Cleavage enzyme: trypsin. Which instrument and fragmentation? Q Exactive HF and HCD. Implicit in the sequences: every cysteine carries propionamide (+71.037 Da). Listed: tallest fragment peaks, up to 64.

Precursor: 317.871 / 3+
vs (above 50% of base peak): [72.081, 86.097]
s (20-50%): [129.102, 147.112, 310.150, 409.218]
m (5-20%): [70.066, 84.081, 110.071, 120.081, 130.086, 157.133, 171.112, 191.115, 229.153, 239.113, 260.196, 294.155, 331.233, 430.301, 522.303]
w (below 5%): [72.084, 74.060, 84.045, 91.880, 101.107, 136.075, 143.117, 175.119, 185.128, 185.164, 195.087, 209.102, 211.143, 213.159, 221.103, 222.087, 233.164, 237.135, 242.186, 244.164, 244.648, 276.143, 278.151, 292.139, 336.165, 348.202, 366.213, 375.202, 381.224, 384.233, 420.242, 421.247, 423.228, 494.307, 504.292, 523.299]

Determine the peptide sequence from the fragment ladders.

For precursor m/z 317.871 and charge 3+: neutral mass 950.591 Da.

y ladder, starting at 19.018 for water plus a proton, read from the C-terminus:
y1 147.112: +128.094 = K
y2 260.196: +113.084 = L/I
y3 331.233: +71.037 = A
y4 430.301: +99.068 = V
MH+ exceeds the last y ion by 521.30, corresponding to an unread stretch

b series, read from the N-terminus, beginning at a proton (1.007):
b2 239.113: +238.106 = a mass that would fit H + T
b3 310.150: +71.037 = A
b4 409.218: +99.068 = V
b5 522.303: +113.085 = L/I

Result: (238.106 Da)AVLVALK, incomplete where a mass is shown. I and L are not distinguished.

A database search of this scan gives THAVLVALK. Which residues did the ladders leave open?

Gap 238.106 -> TH (238.107)
The peptide's calculated mass is 950.591 Da.

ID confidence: firm, 99%
Interpreted peaks: 86.097 is imm. L/I; 72.081 is imm. V; 147.112 is y1+; 310.150 is b3+; 409.218 is b4+; 129.102 is y1-H2O+; 130.086 is y1-NH3+; 331.233 is y3+; 239.113 is b2+; 84.081 is imm. K-NH3; 522.303 is b5+; 260.196 is y2+; 157.133 is AL-CO internal; 110.071 is imm. H; 171.112 is AV internal; 430.301 is y4+; 381.224 is a4+; 143.117 is AV-CO internal; 185.164 is VL-CO internal; 242.186 is y2-H2O+; 209.102 is HA internal; 74.060 is y1++; 504.292 is b5-H2O+; 185.128 is AL internal; 101.107 is imm. K; 292.139 is b3-H2O+; 221.103 is b2-H2O+; 494.307 is a5+; 213.159 is VL internal